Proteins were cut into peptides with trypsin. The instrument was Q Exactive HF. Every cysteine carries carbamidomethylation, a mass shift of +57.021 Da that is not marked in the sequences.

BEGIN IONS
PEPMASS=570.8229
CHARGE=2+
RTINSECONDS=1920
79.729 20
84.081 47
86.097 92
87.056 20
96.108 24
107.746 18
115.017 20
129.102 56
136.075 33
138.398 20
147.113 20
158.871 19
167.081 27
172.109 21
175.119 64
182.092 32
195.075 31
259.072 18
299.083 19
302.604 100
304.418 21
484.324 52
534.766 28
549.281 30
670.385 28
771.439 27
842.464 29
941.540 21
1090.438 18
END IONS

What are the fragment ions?
175.119 [y1 +R]; 484.324 [y4 +VPI]; 670.385 [y6 +AD]; 771.439 [y7 +T]; 842.464 [y8 +A]; 941.540 [y9 +V]; 182.092 [b2-H2O]; 172.109 [a2]; 86.097 [immonium L/I]

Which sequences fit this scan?
QAVATADVPIR
Reliability: very high, 99%

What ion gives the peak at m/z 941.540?
The peak at m/z 941.540 belongs to y9, i.e. the last 9 residues (VATADVPIR), charge 1+.

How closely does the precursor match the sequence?
Theoretical m/z = 570.8222, thus error = +1.2 ppm.